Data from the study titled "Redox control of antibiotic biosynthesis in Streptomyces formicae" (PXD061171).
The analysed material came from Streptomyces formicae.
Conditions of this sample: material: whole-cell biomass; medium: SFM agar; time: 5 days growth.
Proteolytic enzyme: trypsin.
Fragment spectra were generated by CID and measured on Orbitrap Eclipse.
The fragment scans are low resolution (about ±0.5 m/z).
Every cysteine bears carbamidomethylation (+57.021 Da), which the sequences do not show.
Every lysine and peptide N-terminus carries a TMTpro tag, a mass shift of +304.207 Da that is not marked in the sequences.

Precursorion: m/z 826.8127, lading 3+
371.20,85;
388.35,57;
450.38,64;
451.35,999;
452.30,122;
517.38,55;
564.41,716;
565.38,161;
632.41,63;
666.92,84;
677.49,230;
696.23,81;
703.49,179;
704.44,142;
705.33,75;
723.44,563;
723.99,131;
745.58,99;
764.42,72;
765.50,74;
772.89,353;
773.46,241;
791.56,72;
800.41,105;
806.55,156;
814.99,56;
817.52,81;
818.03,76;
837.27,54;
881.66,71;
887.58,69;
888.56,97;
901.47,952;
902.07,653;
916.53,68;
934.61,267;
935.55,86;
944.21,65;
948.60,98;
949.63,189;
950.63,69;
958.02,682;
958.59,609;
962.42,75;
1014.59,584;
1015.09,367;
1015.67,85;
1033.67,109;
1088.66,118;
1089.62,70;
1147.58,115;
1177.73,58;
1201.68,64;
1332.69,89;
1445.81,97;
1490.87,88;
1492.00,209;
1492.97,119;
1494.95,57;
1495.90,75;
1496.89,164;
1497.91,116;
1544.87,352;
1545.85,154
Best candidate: VLDLGCGQGQLVQELLK, high
Modified residues: only the fixed ones | Formula: C97[13C]14H190N24[15N]4O32S | Precursor mass error: -0.4 ppm | Intensity explained: 58% | Bonds covered: 12 of 16 | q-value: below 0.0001 | Residues whose order the peaks leave open: V1-L2, G5-C6, G7-Q8, G9-Q10
Explained peaks:
451.35,y1
564.41,y2
677.49,y3
806.55,y4
934.61,y5
1033.67,y6
517.38,b2
632.41,b3
745.58,b4
962.42,b6
1147.58,b8
1332.69,b10
1445.81,b11
723.44,b11++
1544.87,b12
772.89,b12++
837.27,b13++
901.47,b14++
958.02,b15++
1014.59,b16++
916.53,y5-H2O
452.30,y1 iso1
565.38,y2 iso1
935.55,y5 iso1
1545.85,b12 iso1